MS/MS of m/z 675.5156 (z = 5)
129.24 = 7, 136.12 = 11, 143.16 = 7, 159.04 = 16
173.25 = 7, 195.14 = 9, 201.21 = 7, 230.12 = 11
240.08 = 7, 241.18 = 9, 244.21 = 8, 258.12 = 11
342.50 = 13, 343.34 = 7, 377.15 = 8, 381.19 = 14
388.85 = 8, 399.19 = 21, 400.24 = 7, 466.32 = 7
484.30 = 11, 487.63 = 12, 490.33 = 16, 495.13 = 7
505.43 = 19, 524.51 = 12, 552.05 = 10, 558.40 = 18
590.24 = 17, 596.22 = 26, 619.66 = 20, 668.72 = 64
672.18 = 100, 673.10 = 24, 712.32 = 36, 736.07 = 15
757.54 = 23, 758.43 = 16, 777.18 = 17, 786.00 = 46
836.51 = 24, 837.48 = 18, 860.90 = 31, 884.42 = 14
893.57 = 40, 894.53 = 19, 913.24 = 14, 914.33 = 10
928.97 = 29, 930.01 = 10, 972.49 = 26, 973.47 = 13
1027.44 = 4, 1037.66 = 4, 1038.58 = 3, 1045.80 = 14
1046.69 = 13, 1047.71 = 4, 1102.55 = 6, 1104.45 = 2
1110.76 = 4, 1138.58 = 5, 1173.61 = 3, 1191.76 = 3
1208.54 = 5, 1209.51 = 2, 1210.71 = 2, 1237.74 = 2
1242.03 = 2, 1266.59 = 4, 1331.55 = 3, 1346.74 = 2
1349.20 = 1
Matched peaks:
- 136.12: imm(Y)
- 230.12: a(2)
- 240.08: b(2)-H2O
- 241.18: b(2)-NH3
- 258.12: b(2)
- 377.15: y(3)
- 399.19: b(4)-NH3
- 400.24: b(4)-NH3 isotope
- 490.33: y(4)
- 596.22: y(16) 3+
- 619.66: y(17) 3+
- 672.18: precursor-H2O 5+
- 757.54: y(13) 2+
- 786.00: y(14) 2+ or b(15)-H2O 2+
- 836.51: y(15) 2+
- 860.90: y(23) 3+
- 884.42: y(16)-H2O 2+
- 893.57: y(16) 2+
- 928.97: y(17) 2+
- 972.49: y(18) 2+
- 1027.44: y(9)-H2O
- 1045.80: y(19) 2+ or y(9)
- 1138.58: b(11)-NH3
- 1191.76: y(21) 2+
- 1208.54: y(10)
- 1209.51: y(10) isotope
- 1242.03: y(22) 2+
- 1266.59: b(12)-NH3
Best candidate: QETGIAGHPTYQFSANTGPAHYMTEGHLAMR
ID confidence: 99%
Runners-up: none found
Precursor mass error: +0.4 ppm; Matched intensity: 50%; Bonds covered: 12 of 30; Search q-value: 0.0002; Observed mass: 3372.542 Da

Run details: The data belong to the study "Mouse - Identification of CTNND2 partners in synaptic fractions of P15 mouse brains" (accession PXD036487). Organism of origin: Mus musculus. Sample conditions: strain: Swiss; material: brain synaptic membrane fraction; time: postnatal day 15. Enzymatic digestion was performed using trypsin. The spectra come from Orbitrap Fusion, and fragmentation was by HCD. MS2 resolution: low (0.5 m/z tolerance).